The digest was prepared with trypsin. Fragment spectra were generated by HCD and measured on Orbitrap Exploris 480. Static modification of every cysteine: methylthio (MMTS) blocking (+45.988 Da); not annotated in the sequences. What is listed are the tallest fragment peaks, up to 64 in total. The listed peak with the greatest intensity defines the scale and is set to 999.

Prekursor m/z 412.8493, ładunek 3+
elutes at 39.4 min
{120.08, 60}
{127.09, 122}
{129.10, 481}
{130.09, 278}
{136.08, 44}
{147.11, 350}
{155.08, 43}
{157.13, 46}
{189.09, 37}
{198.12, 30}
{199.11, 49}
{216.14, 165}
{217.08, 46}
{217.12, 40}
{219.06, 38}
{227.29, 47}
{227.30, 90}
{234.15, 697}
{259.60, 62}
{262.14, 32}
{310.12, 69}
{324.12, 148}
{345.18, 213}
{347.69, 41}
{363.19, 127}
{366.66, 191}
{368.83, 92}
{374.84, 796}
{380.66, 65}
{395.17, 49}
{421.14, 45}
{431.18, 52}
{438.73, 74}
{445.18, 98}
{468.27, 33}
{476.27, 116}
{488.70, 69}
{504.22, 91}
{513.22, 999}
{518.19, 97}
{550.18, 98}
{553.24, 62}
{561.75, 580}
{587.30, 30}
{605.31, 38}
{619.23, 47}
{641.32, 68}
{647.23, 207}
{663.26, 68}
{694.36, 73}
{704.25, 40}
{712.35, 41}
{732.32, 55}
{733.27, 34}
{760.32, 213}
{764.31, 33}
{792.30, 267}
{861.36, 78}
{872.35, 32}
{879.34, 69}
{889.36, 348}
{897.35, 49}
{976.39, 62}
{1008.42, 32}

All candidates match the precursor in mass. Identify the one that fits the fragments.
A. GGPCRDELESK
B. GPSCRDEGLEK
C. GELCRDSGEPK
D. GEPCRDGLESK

GGPCRDELESK (A).

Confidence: 99%
Peak labels: internal GP-28 127.09, y1-18 129.10, y1-17 130.09, y1 147.11, internal GP 155.08, internal ES-28 189.09, y2-18 216.14, internal ES 217.08, y2-17 217.12, y2 234.15, y3-18 345.18, y3 363.19, y9^3+ 374.84, internal CRD 421.14, y7^2+ 438.73, y4 476.27, y8-18^2+ 504.22, y8^2+ 513.22, internal PCRD 518.19, internal CRDE 550.18, y9-17^2+ 553.24, y9^2+ 561.75, y5-18 587.30, y5 605.31, internal PCRDE 647.23, internal PCRDEL 760.32, y8-17 1008.42